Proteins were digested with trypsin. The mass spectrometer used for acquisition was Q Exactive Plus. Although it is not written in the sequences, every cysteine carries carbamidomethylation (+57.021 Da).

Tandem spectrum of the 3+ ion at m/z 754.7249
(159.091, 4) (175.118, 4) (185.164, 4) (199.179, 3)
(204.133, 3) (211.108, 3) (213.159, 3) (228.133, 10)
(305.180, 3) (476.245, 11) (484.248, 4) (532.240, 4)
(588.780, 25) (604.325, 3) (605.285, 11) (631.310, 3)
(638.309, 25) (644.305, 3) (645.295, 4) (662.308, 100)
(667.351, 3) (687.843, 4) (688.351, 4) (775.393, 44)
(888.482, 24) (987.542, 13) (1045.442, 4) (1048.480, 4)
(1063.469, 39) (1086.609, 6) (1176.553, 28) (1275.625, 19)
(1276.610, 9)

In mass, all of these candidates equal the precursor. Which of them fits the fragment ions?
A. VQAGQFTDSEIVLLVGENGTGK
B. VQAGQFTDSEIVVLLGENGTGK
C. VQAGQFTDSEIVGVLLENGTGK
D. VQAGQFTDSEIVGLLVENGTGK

Option B. Tally of matched b and y ions: 13 for A, 15 for B, 12 for C and 12 for D.

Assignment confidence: almost certain, 99%
Annotated peaks:
662.308,y7
775.393,y8
1063.469,b10
1176.553,b11
888.482,y9
1275.625,b12
987.542,y10
476.245,y5
605.285,y6
228.133,b2
1086.609,y11
1045.442,b10-H2O
484.248,b5
185.164,internal-IV-CO
204.133,y2
631.310,b6
644.305,y7-H2O
211.108,b2-NH3
213.159,internal-IV
305.180,y3